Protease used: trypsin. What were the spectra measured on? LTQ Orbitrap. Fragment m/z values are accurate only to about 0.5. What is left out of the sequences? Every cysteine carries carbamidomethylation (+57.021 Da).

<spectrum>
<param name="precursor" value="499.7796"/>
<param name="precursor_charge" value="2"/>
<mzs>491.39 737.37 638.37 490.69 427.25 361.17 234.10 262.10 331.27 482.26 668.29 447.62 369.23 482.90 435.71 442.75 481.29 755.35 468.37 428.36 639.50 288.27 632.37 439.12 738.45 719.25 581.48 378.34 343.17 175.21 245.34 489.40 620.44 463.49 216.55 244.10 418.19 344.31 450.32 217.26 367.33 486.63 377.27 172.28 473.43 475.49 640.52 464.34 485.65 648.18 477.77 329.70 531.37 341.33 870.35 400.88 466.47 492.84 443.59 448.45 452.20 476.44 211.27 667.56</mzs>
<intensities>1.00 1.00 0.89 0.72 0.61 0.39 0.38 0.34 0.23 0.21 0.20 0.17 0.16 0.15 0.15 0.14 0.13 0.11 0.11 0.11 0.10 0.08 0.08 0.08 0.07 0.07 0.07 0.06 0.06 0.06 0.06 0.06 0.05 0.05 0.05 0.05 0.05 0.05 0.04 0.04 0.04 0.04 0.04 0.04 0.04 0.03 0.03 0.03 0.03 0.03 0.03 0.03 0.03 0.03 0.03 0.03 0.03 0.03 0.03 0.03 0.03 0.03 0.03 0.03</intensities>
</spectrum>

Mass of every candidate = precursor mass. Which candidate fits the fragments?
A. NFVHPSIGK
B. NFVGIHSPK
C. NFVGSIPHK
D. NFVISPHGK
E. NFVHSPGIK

Result: B, NFVGIHSPK.

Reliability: 0.99
Assignments: 331.27 y3; 468.37 y4; 638.37 y6; 737.37 y7; 369.23 y7 2+; 442.75 y8 2+; 262.10 b2; 361.17 b3; 418.19 b4; 531.37 b5; 668.29 b6; 755.35 b7; 450.32 y4-H2O; 343.17 b3-H2O; 234.10 a2; 490.69 parent-H2O 2+; 639.50 y6 isotope